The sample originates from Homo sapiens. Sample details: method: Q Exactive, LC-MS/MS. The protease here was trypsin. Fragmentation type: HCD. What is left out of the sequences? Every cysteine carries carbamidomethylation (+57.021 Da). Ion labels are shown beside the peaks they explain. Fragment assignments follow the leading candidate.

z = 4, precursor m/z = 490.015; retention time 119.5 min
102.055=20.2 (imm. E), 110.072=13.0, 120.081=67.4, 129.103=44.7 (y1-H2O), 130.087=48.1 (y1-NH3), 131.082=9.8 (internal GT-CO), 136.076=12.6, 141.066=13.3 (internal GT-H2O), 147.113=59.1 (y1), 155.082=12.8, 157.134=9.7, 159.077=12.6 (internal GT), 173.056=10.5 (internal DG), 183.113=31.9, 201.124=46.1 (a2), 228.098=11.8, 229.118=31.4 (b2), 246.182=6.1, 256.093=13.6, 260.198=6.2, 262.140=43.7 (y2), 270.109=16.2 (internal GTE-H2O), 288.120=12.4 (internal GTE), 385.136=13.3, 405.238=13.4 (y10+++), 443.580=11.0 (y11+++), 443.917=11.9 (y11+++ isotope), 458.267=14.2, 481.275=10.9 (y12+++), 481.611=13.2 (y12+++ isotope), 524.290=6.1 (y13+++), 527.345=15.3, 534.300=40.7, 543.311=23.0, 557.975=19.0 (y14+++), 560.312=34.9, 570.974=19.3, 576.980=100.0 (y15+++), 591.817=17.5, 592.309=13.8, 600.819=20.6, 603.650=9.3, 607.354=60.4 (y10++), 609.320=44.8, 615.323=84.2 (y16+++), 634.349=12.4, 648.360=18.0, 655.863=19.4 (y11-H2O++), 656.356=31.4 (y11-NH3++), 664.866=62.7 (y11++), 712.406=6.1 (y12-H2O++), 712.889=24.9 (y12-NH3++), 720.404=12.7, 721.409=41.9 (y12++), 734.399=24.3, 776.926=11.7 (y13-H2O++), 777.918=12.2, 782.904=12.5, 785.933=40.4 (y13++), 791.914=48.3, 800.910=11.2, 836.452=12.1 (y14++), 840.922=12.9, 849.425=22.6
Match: LDGTEIN[Deamidated]GRNIRLIEDK
How sure: confident
Mods: deamidation on N7
Molecular formula: C82H141N25O30
Calculated monoisotopic mass: 1956.0276 Da
Intensity explained: 60%
Taxon: Homo sapiens
Residues whose order the peaks leave open: G8-E15